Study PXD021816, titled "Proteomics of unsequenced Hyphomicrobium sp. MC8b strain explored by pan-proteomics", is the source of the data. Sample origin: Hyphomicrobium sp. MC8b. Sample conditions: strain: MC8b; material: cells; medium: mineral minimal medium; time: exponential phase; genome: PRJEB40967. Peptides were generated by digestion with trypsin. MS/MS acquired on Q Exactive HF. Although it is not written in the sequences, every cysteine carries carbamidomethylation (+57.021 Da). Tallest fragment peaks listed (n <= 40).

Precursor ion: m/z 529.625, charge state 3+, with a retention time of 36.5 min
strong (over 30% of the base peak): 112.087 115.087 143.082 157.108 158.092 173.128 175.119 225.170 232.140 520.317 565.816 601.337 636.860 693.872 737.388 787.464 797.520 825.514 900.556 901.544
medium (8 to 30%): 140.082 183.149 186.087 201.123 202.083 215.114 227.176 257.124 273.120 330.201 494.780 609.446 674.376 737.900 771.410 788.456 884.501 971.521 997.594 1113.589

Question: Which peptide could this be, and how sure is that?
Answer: ISNAAAASIETINRR
Confidence: 99%
Close rivals: none

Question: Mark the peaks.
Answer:
y1+ 175.119
y5++ 330.201
y8++ 494.780
y10++ 565.816
y11++ 601.337
y12++ 636.860
y13++ 693.872
y14++ 737.388
b2+ 201.123
y1-H2O+ 157.108
y1-NH3+ 158.092
y6-NH3+ 771.410
y7-NH3+ 884.501
y8-NH3+ 971.521
a2+ 173.128
int(AA-CO) 115.087
int(AA) 143.082
int(NA) 186.087
int(SN) 202.083
int(NAA) 257.124
int(SNA) 273.120
imm R-NH3 112.087
Looks chimeric with: RIILLSEGR, 2+, precursor 528.83. Ions: y2+ 232.140, b5+ 609.446, y7+ 787.464, b7+ 825.514, y8+ 900.556